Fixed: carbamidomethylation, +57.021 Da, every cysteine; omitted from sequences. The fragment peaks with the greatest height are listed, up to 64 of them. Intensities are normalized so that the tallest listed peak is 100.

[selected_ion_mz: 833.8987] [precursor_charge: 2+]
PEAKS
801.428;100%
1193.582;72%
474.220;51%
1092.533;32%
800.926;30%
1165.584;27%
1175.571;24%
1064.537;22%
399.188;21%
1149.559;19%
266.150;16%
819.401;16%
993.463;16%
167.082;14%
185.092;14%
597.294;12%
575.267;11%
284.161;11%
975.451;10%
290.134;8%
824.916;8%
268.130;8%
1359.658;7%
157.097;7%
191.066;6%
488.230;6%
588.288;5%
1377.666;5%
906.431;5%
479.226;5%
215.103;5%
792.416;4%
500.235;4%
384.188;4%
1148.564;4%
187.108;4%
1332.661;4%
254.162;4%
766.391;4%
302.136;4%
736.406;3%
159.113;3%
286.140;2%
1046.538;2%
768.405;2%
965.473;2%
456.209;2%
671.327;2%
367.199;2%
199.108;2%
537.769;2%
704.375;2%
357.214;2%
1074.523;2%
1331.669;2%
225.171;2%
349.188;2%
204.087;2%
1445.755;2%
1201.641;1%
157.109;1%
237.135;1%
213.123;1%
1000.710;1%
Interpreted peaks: y2+ +DG = 191.066, y3+ +V = 290.134, y5+ +PS = 474.220, y6+ +T = 575.267, b2+ +RP = 254.162, b6+ = 704.375, b7+ +D = 819.401, b8+ +S = 906.431, b9+ +S = 993.463, b10+ +V = 1092.533, b11+ +T = 1193.582, b11++ = 597.294, b13+ +PS = 1377.666, y5-H2O+ = 456.209, b2-NH3+ = 237.135, b9-H2O+ = 975.451, b9-H2O++ = 488.230, b10-H2O+ = 1074.523, b10-H2O++ = 537.769, b11-H2O+ = 1175.571, b11-H2O++ = 588.288, b13-H2O+ = 1359.658, a9+ = 965.473, a10+ = 1064.537, a11+ = 1165.584, int(PS-CO) = 157.097, int(VS-CO) = 159.113, int(PS-H2O) = 167.082, int(PS) = 185.092, int(VS) = 187.108, int(TP) = 199.108, int(VD) = 215.103, int(PVS-H2O) = 266.150, int(TPS-H2O) = 268.130, int(PVS) = 284.161, int(TPS) = 286.140, int(SVD) = 302.136, int(PSVD) = 399.188
Best hit: RPVSYTDSSVTPSVDG
Reliability: 99%
Runners-up: none
Theoretical neutral mass: 1665.7846 Da; Bond coverage: 9 of 15; Protein: Rho guanine nucleotide exchange factor TIAM1 (Tiam1, Q60610); Species: Mus musculus; Precursor neutral mass: 1665.783 Da; Residues whose order the peaks leave open: R1-P2, V3-T6, P12-S13, D15-G16

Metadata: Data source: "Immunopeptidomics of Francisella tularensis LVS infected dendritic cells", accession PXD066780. Protease treatment was omitted before the peptides were measured. Tandem mass spectra were obtained on Q Exactive.